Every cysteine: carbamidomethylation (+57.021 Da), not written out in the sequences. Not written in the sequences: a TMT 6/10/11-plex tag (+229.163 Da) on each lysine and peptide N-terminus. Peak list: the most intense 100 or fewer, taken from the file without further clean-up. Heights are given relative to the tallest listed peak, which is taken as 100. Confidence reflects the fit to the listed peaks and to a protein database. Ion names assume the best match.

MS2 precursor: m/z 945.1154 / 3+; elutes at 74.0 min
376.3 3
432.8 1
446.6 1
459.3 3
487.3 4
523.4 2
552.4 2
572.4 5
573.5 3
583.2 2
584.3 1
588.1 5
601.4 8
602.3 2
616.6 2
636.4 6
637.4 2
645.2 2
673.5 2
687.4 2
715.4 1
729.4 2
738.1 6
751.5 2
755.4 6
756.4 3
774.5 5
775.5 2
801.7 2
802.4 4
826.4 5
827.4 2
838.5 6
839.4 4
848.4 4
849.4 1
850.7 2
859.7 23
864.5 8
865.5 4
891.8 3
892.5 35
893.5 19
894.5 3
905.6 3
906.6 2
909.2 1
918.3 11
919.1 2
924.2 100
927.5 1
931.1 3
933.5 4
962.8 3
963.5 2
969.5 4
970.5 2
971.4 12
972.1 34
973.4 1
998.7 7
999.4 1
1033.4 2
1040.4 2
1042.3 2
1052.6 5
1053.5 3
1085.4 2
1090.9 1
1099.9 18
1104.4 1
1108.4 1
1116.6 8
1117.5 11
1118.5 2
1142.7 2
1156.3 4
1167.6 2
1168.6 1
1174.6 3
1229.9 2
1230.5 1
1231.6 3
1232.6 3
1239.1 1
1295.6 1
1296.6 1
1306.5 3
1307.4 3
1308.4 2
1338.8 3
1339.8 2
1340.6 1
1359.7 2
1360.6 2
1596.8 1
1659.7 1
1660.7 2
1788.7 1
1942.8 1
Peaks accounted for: y1 +K (376.3), y2 +M(+15.99) (523.4), y3 +L (636.4), y4 +D (751.5), y5 +S (838.5), y6 +M (969.5), y7 +F (1116.6), y17++ (971.4), b2 +QE (487.3), b3 +N (601.4), b5 +PG (755.4), b6 +H (892.5), b10 (1174.6), b13++ +GGG (673.5), b16++ +EQD (859.7), b20++ (1099.9), b17-H2O++ (924.2), a2 (459.3), a6 (864.5), b3 iso1 (602.3), y3 iso1 (637.4), b5 iso1 (756.4), y5 iso1 (839.4), b6 iso1 (893.5), y6 iso1 (970.5)
Ranked matches:
- QENPGHPGGAGGGEQDFMSDLM(+15.99)K - 99%
Theoretical neutral mass: 2832.3213 Da; Precursor error: +1.1 ppm; Matched intensity: 56%; Protein: Amyloid beta A4 precursor protein-binding family B member 1-interacting protein (APBB1IP, Q7Z5R6); Taxon: Homo sapiens

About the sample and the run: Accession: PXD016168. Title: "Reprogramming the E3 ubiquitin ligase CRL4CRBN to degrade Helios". The analysed material came from Homo sapiens. The sample: run type: fraction series; strain: Jurkat; material: cells; health: T-cell acute lymphoblastic leukemia cell line; time: 4 hours; tmt channels: vehicle (DMSO) x3, ALV1 1 µM, ALV2 1 µM; fraction: 3. Cleaved with trypsin. Instrument = Orbitrap Fusion Lumos; fragmentation = CID. The fragment scans are low resolution (about ±0.5 m/z).